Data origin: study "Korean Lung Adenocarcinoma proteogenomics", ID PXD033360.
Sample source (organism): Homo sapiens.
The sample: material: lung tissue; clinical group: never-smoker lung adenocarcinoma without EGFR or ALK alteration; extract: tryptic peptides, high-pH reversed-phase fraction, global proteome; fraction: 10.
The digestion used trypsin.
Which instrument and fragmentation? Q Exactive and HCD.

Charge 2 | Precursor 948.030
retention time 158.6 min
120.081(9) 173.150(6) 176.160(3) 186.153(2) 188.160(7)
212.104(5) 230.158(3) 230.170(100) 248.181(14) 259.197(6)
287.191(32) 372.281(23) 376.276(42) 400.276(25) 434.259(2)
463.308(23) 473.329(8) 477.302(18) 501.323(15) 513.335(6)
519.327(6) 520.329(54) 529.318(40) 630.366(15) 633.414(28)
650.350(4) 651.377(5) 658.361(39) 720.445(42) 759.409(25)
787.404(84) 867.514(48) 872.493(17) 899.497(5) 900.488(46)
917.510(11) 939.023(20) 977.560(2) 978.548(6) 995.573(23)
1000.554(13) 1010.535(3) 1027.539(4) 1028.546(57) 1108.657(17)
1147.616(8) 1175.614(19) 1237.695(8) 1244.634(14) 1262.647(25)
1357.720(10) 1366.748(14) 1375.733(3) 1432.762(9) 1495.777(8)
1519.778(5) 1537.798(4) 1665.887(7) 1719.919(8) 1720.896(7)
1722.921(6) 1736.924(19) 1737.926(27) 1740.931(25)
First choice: (+229.16)-GLEEELQFSLGSK(+229.16)
Estimated confidence: high
Modifications: a TMT 6/10/11-plex tag on the N-terminus and a TMT 6/10/11-plex tag on K13; Monoisotopic mass: 1894.0453 Da; Share of listed intensity explained: 82%; Backbone bonds with an ion: 12 of 12; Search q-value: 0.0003; Observed mass: 1894.045 Da; Residues whose order the peaks leave open: none
Ion assignments:
- 230.170: cleaved tag
- 787.404: b5
- 1028.546: b7
- 520.329: y3
- 867.514: y6
- 900.488: b6
- 376.276: y1
- 720.445: y5
- 529.318: b3
- 658.361: b4
- 287.191: b1
- 633.414: y4
- 759.409: a5
- 1262.647: b9
- 400.276: b2
- 995.573: y7
- 372.281: a2
- 463.308: y2
- 939.023: precursor-H2O^2
- 1175.614: b8
- 1108.657: y8
- 872.493: a6
- 501.323: a3
- 630.366: a4
- 1366.748: y10
- 1244.634: b9-H2O
- 1000.554: a7
- 1357.720: b10-H2O
- 120.081: F immonium
- 1432.762: b11
- 1237.695: y9
- 1495.777: y11
- 1147.616: a8
- 978.548: y7-NH3
- 259.197: a1
- 1519.778: b12
- 1010.535: b7-H2O
- 1375.733: b10
- 434.259: y6^2
- 977.560: y7-H2O